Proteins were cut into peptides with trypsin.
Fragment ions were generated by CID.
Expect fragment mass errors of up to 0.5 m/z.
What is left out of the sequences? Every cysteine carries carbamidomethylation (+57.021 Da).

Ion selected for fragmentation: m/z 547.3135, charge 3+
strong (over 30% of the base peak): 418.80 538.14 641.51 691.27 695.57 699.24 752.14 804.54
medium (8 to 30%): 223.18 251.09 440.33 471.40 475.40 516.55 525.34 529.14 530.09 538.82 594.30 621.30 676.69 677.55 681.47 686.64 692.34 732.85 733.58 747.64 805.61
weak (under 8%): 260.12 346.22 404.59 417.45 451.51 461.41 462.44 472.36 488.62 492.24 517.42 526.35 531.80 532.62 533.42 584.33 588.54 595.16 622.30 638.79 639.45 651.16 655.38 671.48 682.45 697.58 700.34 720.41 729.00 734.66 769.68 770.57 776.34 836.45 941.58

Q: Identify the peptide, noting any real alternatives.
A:
1. HILTSFHLFANVIK	very high, 99%

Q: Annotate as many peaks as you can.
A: 260.12 -> y2 | 691.27 -> y6 | 804.54 -> y7 | 941.58 -> y8 | 471.40 -> y8²⁺ | 588.54 -> y10²⁺ | 638.79 -> y11²⁺ | 695.57 -> y12²⁺ | 752.14 -> y13²⁺ | 251.09 -> b2 | 699.24 -> b6 | 836.45 -> b7 | 418.80 -> b7²⁺ | 475.40 -> b8²⁺ | 584.33 -> b10²⁺ | 641.51 -> b11²⁺ | 747.64 -> b13²⁺ | 223.18 -> a2 | 692.34 -> y6 iso1 | 700.34 -> b6 iso1 | 805.61 -> y7 iso1

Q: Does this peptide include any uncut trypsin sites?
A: Zero missed sites.

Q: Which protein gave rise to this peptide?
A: Uncharacterized protein YjoA (yjoA, O34334), residues 47 to 60.

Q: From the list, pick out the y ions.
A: y2, y6, y7, y8, y10, y11, y12 and y13.

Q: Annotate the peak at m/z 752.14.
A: What appears at m/z 752.14 is y13²⁺, namely the last 13 residues (ILTSFHLFANVIK), charge 2+.